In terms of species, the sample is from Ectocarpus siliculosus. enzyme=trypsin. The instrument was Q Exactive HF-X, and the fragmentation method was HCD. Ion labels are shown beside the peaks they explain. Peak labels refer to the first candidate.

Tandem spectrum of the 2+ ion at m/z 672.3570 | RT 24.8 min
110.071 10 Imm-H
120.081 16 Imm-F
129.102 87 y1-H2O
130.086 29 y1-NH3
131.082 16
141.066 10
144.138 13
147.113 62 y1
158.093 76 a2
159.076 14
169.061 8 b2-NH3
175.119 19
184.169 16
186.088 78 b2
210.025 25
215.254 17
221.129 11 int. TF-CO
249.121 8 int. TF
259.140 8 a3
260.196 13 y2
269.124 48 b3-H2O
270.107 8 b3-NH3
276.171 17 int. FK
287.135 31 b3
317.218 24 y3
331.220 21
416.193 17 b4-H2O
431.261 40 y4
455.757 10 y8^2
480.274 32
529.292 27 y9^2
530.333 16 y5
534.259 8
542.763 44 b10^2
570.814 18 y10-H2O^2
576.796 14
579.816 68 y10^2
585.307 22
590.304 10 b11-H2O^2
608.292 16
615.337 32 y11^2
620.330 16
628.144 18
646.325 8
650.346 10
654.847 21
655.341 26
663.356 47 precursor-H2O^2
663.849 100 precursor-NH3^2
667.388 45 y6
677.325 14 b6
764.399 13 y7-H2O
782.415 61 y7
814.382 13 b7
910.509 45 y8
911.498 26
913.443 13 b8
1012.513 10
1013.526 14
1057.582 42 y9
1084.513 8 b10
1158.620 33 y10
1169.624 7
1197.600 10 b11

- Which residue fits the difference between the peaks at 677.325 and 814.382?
  The observed gap, 137.057, agrees with the residue mass of histidine (H), 137.059.

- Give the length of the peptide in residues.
  Number of residues: 12.

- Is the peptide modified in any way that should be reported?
  Modifications to report: none.

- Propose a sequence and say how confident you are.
  - NATFKDHVNGIK	99%